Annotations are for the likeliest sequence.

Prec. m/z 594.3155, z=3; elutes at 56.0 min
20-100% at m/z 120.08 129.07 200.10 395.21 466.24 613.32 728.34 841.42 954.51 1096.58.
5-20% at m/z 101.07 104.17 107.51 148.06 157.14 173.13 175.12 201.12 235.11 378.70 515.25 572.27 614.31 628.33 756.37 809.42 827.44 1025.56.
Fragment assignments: 175.12 [y1], 395.21 [y3], 466.24 [y4], 613.32 [y5], 728.34 [y6], 841.42 [y7], 954.51 [y8], 1025.56 [y9], 1096.58 [y10], 129.07 [b2], 200.10 [b3], 572.27 [b7], 827.44 [b10], 809.42 [b10-H2O], 101.07 [a2], 173.13 [int SI-CO], 201.12 [int SI], 120.08 [immonium F]
Rank 1: GAALGDSIAAILDFAGYR
Chance of being right: 99%
PTMs: none
Formula: C80H125N21O25
Observed mass: 1779.925 Da

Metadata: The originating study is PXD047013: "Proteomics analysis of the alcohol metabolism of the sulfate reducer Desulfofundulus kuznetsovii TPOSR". The sample is from Desulfofundulus sp. TPOSR. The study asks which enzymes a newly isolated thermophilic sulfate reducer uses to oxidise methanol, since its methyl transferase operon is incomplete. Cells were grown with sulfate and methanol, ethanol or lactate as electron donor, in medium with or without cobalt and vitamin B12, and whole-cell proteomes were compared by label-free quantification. Experimental condition: strain: TPOSR (DSM 110707); genome: GCF_011393055.1; material: cells; treatment: lactate (20 mM) as electron donor; time: mid-exponential phase. Cleavage enzyme: trypsin. The mass spectrometer used was Orbitrap Exploris 480, with HCD as the fragmentation method.